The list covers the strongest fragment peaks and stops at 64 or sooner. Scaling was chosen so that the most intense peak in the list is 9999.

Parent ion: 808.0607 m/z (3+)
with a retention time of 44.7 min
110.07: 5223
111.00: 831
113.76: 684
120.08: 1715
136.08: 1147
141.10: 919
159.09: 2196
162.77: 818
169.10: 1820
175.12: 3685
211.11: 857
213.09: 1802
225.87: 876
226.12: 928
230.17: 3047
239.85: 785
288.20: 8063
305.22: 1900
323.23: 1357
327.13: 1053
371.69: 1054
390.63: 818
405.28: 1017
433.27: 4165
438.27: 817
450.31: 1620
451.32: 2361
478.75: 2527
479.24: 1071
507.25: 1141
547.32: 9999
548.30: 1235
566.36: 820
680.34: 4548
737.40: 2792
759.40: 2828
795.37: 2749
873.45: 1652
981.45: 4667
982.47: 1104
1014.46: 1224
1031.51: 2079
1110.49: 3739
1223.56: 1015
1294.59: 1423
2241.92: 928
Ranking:
1. (tmtpro)-QNPDNTGPALEWDNYDLR, 0.99
Mods: a TMTpro tag on the N-terminus; Elemental formula: C99[13C]7H157N27[15N]2O36; Matched intensity: 64%; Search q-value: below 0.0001; Organism: Mus musculus
Assignments:
110.07: 5223 unknown
111.00: 831 unknown
113.76: 684 unknown
120.08: 1715 unknown
136.08: 1147 immonium Y
141.10: 919 PA-CO internal
159.09: 2196 immonium W
162.77: 818 unknown
169.10: 1820 PA internal
175.12: 3685 y1
211.11: 857 unknown
213.09: 1802 PD internal
225.87: 876 unknown
226.12: 928 GPA internal
230.17: 3047 unknown
239.85: 785 unknown
288.20: 8063 y2
305.22: 1900 cleaved tag
323.23: 1357 unknown
327.13: 1053 NPD internal
371.69: 1054 unknown
390.63: 818 unknown
405.28: 1017 a1
433.27: 4165 b1
438.27: 817 unknown
450.31: 1620 unknown
451.32: 2361 unknown
478.75: 2527 unknown
479.24: 1071 unknown
507.25: 1141 unknown
547.32: 9999 b2
548.30: 1235 unknown
566.36: 820 unknown
680.34: 4548 y5
737.40: 2792 unknown
759.40: 2828 b4
795.37: 2749 y6
873.45: 1652 b5
981.45: 4667 y7
982.47: 1104 unknown
1014.46: 1224 unknown
1031.51: 2079 b7
1110.49: 3739 y8
1223.56: 1015 y9
1294.59: 1423 y10
2241.92: 928 unknown

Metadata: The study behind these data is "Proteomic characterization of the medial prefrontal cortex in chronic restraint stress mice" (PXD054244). The specimen is from Mus musculus. Experimental condition: material: medial prefrontal cortex. Protease for the digest: trypsin. The mass spectrometer used for acquisition was Orbitrap Fusion Lumos.